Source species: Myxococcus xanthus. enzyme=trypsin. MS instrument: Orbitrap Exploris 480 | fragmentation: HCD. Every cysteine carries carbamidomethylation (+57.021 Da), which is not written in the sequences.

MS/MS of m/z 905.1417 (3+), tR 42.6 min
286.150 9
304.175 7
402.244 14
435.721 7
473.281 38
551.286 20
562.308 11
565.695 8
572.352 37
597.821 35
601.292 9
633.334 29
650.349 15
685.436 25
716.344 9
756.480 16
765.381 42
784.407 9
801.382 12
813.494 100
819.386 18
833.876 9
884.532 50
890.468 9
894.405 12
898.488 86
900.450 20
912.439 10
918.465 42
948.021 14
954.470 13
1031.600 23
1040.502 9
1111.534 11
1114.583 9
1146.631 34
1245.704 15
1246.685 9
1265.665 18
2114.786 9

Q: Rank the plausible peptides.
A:
#1 GLFDGESLVPVGPAEVDFAGALVAVQR (almost certain)

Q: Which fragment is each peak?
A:
y3: 402.244
y4: 473.281
y5: 572.352
y6: 685.436
y7: 756.480
y8: 813.494
y9: 884.532
y10: 1031.600
y11: 1146.631
y12: 1245.704
y18²⁺: 898.488
y19²⁺: 948.021
b8: 819.386
b9: 918.465
b11: 1114.583
y2-NH3: 286.150
b8-H2O: 801.382
b9-H2O: 900.450
a9: 890.468
int PVGPAE: 551.286

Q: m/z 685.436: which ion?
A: The peak at m/z 685.436 belongs to y6, i.e. the last 6 residues (LVAVQR), charge 1+.

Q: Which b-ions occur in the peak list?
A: b8, b9 and b11.